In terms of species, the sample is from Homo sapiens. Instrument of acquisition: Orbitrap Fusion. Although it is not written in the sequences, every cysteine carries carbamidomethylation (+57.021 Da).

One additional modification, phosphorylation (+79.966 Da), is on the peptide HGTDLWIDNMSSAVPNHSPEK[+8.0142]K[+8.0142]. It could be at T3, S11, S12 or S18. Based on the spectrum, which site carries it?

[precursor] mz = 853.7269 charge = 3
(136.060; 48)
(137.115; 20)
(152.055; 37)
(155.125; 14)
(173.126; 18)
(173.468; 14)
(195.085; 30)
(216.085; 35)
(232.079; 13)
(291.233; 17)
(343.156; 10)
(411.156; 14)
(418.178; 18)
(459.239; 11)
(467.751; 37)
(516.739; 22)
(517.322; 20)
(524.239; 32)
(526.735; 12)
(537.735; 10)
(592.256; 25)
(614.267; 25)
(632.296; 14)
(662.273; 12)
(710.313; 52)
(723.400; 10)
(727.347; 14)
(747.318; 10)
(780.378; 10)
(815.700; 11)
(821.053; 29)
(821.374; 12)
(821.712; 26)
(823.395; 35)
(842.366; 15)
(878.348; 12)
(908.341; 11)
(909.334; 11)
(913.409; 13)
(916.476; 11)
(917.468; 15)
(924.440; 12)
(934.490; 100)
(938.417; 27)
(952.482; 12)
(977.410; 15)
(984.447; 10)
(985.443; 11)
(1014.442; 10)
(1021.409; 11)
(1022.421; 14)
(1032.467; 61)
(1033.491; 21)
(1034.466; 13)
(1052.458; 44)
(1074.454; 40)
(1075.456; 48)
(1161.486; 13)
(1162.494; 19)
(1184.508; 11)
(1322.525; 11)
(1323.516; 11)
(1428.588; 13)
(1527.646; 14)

The modification is on S18: HGTDLWIDNMSSAVPNHS[+79.9663]PEK[+8.0142]K[+8.0142]. Modification at S18 explains y(8)++ at 516.739, y(8) at 1032.467 and b(14) at 1527.646; modification at S12 does not. Checked against y(8)++ at 516.739, y(8) at 1032.467 and b(14) at 1527.646: S18 fits, no fit for S11. The fragment evidence, b(6) at 710.313, y(8) at 1032.467 and b(9) at 1052.458, agrees with S18 but not with T3.

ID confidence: firm
Marked peaks:
- 934.490: y(8)-H3PO4
- 1032.467: y(8)
- 710.313: b(6)
- 1052.458: b(9)
- 467.751: y(8)-H3PO4++
- 823.395: b(7)
- 524.239: b(5)
- 195.085: b(2)
- 821.053: prec-H3PO4+++
- 938.417: b(8)
- 592.256: b(10)++
- 516.739: y(8)++
- 517.322: y(4)
- 137.115: y(1)-H2O
- 291.233: y(2)
- 411.156: b(4)
- 155.125: y(1)
- 1527.646: b(14)
- 1034.466: b(9)-H2O
- 1428.588: b(13)
- 821.374: y(6)
- 526.735: b(9)++
- 343.156: int(IDN)
- 1014.442: y(8)-H2O
- 723.400: y(6)-H3PO4